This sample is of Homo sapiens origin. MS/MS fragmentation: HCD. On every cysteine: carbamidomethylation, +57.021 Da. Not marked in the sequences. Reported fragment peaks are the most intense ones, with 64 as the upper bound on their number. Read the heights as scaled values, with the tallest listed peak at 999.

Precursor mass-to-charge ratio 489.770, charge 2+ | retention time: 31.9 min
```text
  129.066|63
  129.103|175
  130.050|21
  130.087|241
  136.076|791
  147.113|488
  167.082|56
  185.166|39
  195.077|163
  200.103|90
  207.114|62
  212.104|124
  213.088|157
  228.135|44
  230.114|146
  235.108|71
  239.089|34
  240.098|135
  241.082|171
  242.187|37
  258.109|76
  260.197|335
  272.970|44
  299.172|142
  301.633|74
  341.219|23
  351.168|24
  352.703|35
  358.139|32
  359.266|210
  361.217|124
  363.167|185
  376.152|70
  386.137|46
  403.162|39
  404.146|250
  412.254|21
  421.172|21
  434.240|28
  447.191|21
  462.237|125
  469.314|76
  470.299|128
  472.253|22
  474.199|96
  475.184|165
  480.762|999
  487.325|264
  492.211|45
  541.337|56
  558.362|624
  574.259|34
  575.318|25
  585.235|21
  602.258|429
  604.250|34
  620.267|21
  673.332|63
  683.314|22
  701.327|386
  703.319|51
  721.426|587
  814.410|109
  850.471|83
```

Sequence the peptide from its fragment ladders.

The 2+ precursor at m/z 489.770 corresponds to a neutral mass of 977.525 Da.

y ladder (C-terminus first), start = water + proton (19.018):
y1 147.113: +128.095 = K
y2 260.197: +113.084 = L/I
y3 359.266: +99.069 = V
y4 487.325: +128.059 = Q
y5 558.362: +71.037 = A
y6 721.426: +163.064 = Y
y7 850.471: +129.045 = E
Subtracting the last y ion from MH+: 128.06 = Q

b ladder as read from the N-terminus, with a proton (1.007) as the base:
b2 258.109: +257.102 = a gap that may be A + W, or C(+57.02) + P, or E + Q (this step gives no order)
b3 421.172: +163.063 = Y
b4 492.211: +71.039 = A
b5 620.267: +128.056 = Q
Between the last b ion and the whole peptide (MH+ - H2O): 340.26 = a gap, not read here

We match the spectrum to QEYAQVIK, calculated mass 977.518 Da. Note that the steps do not separate L from I.

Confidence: 0.90
Marked peaks:
129.103 → y1-H2O
130.087 → y1-NH3
136.076 → immonium Y
147.113 → y1
200.103 → internal-AQ
207.114 → internal-YA-CO
228.135 → internal-QV
230.114 → a2
235.108 → internal-YA
240.098 → b2-H2O
241.082 → b2-NH3
242.187 → y2-H2O
258.109 → b2
260.197 → y2
299.172 → internal-AQV
341.219 → internal-QVI
352.703 → y6-NH3++
359.266 → y3
361.217 → y6++
363.167 → internal-YAQ
403.162 → b3-H2O
404.146 → b3-NH3
412.254 → internal-AQVI
421.172 → b3
462.237 → internal-YAQV
469.314 → y4-H2O
470.299 → y4-NH3
474.199 → b4-H2O
475.184 → b4-NH3
480.762 → precursor-H2O++
487.325 → y4
492.211 → b4
541.337 → y5-NH3
558.362 → y5
602.258 → b5-H2O
620.267 → b5
701.327 → b6-H2O
721.426 → y6
814.410 → b7-H2O
850.471 → y7